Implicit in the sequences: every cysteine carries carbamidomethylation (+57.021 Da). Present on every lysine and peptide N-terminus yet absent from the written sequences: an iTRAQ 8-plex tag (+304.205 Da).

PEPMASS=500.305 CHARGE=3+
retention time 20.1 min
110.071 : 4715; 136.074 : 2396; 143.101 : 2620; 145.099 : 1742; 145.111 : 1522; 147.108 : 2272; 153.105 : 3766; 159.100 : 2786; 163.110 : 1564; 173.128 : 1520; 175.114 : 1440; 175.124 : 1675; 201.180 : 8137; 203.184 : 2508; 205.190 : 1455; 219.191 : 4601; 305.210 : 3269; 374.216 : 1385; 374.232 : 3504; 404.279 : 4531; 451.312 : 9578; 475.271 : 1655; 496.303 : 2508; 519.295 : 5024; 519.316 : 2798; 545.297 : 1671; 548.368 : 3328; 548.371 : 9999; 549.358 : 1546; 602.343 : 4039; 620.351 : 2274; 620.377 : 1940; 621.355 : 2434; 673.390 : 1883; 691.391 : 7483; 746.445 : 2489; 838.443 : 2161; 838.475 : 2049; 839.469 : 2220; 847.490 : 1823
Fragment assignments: 305.210 intact tag; 404.279 b1; 451.312 y1; 519.316 b2; 548.371 y2; 602.343 b3-H2O; 620.351 b3; 673.390 b4-H2O; 691.391 b4; 838.475 b5
Putative peptide: VDTAFIPK
ID confidence: high, 99%
Mods: only the fixed ones; Chemical formula: C56[13C]14H115N15[15N]2O18; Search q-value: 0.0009

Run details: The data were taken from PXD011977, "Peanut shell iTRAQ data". The specimen is from Arachis hypogaea. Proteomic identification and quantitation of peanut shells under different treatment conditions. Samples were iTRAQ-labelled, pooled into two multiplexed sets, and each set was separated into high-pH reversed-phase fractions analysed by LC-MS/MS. Recorded for this sample: run type: fraction series; material: shell; extract: high-pH reversed-phase peptide fraction; itraq channels: mixed treatment conditions. Digestion: trypsin. Acquired on TripleTOF 5600.